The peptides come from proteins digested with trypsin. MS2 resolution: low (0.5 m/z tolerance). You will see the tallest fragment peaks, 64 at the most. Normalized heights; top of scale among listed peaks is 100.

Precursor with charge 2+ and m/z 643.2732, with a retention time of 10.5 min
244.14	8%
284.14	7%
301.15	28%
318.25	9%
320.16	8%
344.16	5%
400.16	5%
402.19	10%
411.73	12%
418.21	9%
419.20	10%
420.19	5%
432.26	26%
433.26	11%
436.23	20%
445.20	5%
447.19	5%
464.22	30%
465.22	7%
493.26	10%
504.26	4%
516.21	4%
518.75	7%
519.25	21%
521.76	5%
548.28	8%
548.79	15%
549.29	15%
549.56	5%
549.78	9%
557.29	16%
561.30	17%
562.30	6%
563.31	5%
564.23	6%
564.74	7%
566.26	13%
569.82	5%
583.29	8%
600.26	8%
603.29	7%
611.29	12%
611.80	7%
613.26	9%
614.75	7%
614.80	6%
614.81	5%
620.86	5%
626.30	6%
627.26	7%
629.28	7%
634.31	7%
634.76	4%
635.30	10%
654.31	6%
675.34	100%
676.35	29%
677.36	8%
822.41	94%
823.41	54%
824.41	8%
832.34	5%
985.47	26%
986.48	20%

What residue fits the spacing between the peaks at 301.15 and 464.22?
Gap of 163.07 observed, consistent with residue mass 163.06 for tyrosine (Y).

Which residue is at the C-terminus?
Arginine, R.

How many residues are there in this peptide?
11 amino acid residues.

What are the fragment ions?
* 284.14 = b3-NH3
* 301.15 = b3
* 411.73 = y7^2+
* 432.26 = y4
* 436.23 = a4
* 447.19 = b4-NH3
* 464.22 = b4
* 465.22 = b4 isotope
* 493.26 = y8^2+
* 557.29 = y9^2+
* 561.30 = y5
* 562.30 = y5 isotope
* 583.29 = a5
* 611.29 = b5
* 614.75 = y10^2+
* 634.31 = parent-H2O^2+
* 675.34 = y6
* 676.35 = y6 isotope
* 822.41 = y7
* 823.41 = y7 isotope
* 985.47 = y8
* 986.48 = y8 isotope

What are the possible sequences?
GDQYFNEDAAR (very strong, 99%)

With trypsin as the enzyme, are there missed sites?
Missed sites: 0.

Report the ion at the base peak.
m/z 675.34 represents y6, namely the last 6 residues (NEDAAR), charge 1+.